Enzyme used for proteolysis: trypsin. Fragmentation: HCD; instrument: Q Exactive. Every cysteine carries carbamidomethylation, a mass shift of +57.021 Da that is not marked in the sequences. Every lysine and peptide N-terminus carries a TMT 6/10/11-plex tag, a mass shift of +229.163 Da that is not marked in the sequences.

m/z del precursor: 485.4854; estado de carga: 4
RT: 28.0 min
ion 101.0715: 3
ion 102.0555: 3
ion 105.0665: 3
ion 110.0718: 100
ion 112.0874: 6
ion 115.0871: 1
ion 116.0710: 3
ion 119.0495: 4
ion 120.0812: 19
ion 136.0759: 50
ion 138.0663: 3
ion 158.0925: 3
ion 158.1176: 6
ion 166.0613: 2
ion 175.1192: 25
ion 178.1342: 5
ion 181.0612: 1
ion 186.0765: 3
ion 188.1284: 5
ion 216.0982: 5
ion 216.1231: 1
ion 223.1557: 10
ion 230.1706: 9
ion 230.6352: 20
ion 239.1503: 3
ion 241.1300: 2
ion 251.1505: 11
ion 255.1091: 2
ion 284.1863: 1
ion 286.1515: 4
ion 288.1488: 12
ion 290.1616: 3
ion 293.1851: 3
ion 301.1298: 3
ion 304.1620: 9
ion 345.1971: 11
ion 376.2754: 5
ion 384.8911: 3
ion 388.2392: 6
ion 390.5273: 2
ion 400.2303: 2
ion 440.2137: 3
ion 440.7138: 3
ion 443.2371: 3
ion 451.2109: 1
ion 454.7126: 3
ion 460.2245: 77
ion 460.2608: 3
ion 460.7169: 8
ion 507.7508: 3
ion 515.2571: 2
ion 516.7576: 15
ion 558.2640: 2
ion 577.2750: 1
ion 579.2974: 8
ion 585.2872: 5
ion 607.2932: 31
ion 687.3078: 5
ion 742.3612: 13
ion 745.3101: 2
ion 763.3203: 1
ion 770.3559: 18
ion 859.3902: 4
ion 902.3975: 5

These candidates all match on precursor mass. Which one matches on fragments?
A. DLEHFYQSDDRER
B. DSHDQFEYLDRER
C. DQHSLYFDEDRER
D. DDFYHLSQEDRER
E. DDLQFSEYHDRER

D fits best. Matched b and y ion counts: 6 for A, 6 for B, 6 for C, 12 for D and 7 for E.

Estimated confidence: confident
Marked peaks: y1 +R at 175.1192, y2 +E at 304.1620, y3 +R at 460.2608, y3++ at 230.6352, y4++ +D at 288.1488, y8++ at 516.7576, y9++ +H at 585.2872, y9+++ at 390.5273, b1 +D at 345.1971, b2 +D at 460.2245, b3 +F at 607.2932, b4 +Y at 770.3559, y1-NH3 at 158.0925, y2-H2O at 286.1515, y3-NH3 at 443.2371, y4-NH3 at 558.2640, y5-NH3 at 687.3078, y7-NH3 at 902.3975, y7-H2O++ at 451.2109, y8-H2O++ at 507.7508, a3 at 579.2974, a4 at 742.3612, int. SQ at 216.0982, int. HL-CO at 223.1557, int. HL at 251.1505, int. YH at 301.1298, Q immonium at 101.0715, E immonium at 102.0555, H immonium at 110.0718, R-NH3 immonium at 112.0874, F immonium at 120.0812, Y immonium at 136.0759, cleaved tag at 230.1706